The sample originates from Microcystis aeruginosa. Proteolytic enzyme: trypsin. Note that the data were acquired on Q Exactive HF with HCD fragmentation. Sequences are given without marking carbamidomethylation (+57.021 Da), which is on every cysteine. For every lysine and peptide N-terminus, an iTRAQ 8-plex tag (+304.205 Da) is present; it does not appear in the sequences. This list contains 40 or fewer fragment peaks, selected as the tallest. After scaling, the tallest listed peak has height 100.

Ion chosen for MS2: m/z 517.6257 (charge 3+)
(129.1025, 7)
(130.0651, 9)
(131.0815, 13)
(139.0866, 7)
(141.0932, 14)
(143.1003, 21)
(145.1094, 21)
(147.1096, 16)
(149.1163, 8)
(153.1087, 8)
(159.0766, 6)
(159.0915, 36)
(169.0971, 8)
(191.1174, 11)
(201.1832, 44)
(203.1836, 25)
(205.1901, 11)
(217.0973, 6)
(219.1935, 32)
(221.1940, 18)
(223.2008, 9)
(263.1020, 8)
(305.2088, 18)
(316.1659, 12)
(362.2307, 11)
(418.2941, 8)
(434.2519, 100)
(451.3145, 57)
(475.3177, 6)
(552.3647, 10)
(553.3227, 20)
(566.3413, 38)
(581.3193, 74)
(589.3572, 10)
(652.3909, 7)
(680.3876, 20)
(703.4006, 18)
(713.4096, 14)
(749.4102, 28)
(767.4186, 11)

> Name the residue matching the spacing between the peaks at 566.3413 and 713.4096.
Gap of 147.0683 observed, consistent with residue mass 147.0684 for phenylalanine (F).

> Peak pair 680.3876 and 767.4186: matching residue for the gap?
The two peaks differ by 87.0310; this matches serine (S), residue mass 87.0320.

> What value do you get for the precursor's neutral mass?
Applying (m/z − 1.00728) × 3 yields 1549.855 Da.

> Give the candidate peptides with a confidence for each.
EFVSAFDK
Certainty: near certain

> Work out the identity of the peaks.
451.3145: y1 +K | 566.3413: y2 +D | 713.4096: y3 +F | 434.2519: b1 +E | 581.3193: b2 +F | 680.3876: b3 +V | 767.4186: b4 +S | 749.4102: b4-18 | 553.3227: a2 | 652.3909: a3 | 131.0815: internal-SA-28 | 159.0766: internal-SA | 263.1020: internal-FD | 305.2088: tag ion